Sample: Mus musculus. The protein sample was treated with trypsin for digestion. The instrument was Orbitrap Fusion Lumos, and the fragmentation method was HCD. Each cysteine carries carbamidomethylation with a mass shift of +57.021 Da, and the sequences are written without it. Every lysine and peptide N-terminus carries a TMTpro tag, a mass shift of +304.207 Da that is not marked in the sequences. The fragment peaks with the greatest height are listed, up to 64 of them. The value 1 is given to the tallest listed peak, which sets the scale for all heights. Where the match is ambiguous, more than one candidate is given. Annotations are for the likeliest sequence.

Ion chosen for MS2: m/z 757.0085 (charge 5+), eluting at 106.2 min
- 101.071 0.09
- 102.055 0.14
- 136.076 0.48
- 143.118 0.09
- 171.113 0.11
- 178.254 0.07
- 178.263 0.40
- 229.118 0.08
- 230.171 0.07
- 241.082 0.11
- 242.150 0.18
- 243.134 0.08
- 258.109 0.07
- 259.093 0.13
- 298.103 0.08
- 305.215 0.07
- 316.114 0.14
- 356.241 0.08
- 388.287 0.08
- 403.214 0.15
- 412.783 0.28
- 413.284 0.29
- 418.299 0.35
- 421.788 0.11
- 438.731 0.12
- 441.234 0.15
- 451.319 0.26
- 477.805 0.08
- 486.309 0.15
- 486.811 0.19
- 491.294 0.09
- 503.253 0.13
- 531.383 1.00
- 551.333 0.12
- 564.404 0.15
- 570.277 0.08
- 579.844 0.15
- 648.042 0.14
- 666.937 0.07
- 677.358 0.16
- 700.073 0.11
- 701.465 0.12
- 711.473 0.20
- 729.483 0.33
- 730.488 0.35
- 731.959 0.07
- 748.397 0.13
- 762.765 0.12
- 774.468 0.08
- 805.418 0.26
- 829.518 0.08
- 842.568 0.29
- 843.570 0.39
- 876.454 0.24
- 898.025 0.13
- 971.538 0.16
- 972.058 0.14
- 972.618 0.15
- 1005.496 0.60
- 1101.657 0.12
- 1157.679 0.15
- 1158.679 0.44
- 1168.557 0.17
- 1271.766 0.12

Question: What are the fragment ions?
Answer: 102.06 = imm(E) | 136.08 = imm(Y) | 258.11 = int. GEA | 305.22 = cleaved tag | 451.32 = y1 | 491.29 = b1 | 564.40 = y2 | 648.04 = y12^3+ | 666.94 = y7^2+ | 677.36 = b3 | 700.07 = y14^3+ | 701.47 = y3 | 748.40 = b4 | 762.77 = y16^3+ | 805.42 = b5 | 829.52 = y5 | 876.45 = b6 | 898.03 = y11^2+ | 1005.50 = b7 | 1168.56 = b8

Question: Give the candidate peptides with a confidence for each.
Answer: WGEAGAEYVVESTGVFTTMEKAGAHLK (secure, 99%)

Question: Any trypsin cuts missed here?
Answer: 1 (after K21).